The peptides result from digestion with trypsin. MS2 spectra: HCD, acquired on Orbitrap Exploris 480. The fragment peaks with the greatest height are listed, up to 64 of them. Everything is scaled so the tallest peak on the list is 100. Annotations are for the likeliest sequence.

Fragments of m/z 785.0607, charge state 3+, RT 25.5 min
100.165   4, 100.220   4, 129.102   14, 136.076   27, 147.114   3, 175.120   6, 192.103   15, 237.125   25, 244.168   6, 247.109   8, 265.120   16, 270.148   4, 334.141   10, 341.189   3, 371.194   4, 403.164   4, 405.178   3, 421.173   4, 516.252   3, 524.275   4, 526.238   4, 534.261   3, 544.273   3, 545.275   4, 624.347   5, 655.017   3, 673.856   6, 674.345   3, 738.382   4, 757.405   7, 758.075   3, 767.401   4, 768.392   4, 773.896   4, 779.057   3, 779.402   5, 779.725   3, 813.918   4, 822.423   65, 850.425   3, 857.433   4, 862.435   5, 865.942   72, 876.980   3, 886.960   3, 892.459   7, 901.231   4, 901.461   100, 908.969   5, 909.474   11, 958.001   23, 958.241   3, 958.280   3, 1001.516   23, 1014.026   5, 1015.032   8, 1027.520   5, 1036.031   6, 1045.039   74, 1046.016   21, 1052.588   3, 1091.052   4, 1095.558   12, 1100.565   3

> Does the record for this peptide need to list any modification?
None.

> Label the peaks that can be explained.
y1: 175.120
y8: 862.435
y12++: 673.856
y13++: 738.382
y14++: 773.896
y15++: 822.423
y16++: 865.942
y17++: 901.461
y18++: 958.001
y19++: 1001.516
y20++: 1045.039
y21++: 1095.558
b2: 265.120
y15-NH3++: 813.918
y16-NH3++: 857.433
y17-H2O++: 892.459
y20-H2O++: 1036.031
b2-H2O: 247.109
b3-H2O: 334.141
b4-H2O: 421.173
b5-H2O: 534.261
a2: 237.125
p-H2O+++: 779.057
imm. Y: 136.076

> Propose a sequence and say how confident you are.
* YTSSLASPAELSQRPMGTGPFR (confident, 99%)

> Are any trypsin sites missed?
It has none.

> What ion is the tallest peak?
At m/z 901.461 the ion is y17++, which denotes the last 17 residues (ASPAELSQRPMGTGPFR), charge 2+.

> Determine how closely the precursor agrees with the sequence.
Compared with the calculated m/z (785.0584), the error amounts to +3.0 ppm.